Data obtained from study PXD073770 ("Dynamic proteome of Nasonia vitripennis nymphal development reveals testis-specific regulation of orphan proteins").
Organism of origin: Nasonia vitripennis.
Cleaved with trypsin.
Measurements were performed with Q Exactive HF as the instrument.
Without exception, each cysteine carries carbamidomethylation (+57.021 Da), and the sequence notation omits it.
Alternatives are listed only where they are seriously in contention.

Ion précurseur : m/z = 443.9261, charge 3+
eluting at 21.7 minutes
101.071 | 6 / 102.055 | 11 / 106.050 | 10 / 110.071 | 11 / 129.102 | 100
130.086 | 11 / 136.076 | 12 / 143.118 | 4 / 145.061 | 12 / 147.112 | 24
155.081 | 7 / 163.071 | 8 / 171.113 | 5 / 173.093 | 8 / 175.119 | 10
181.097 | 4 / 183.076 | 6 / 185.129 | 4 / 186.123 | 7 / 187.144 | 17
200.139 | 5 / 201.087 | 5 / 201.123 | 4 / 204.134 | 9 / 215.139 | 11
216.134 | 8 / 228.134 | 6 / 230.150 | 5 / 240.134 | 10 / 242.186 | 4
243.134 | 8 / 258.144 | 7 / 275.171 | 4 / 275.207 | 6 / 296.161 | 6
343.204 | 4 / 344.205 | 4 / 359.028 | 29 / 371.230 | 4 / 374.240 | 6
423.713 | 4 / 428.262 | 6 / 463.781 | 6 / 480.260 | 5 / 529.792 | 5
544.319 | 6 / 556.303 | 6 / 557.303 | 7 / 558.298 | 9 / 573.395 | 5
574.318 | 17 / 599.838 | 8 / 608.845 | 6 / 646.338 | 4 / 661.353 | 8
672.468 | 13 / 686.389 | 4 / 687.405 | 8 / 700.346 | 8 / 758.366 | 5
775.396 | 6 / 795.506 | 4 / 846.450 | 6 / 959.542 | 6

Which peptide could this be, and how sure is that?
IEKLEEEAIKK
Confidence: 0.99

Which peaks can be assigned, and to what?
102.055: immonium E, 129.102: y1-H2O, 130.086: y1-NH3, 147.112: y1, 215.139: a2, 243.134: b2, 275.207: y2, 371.230: b3, 544.319: y9²⁺, 599.838: y10-H2O²⁺, 608.845: y10²⁺, 846.450: y7, 959.542: y8

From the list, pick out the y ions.
y1, y2, y7, y8, y9 and y10.

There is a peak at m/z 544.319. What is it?
You are looking at y9²⁺ at m/z 544.319, which corresponds to the last 9 residues (KLEEEAIKK), charge 2+.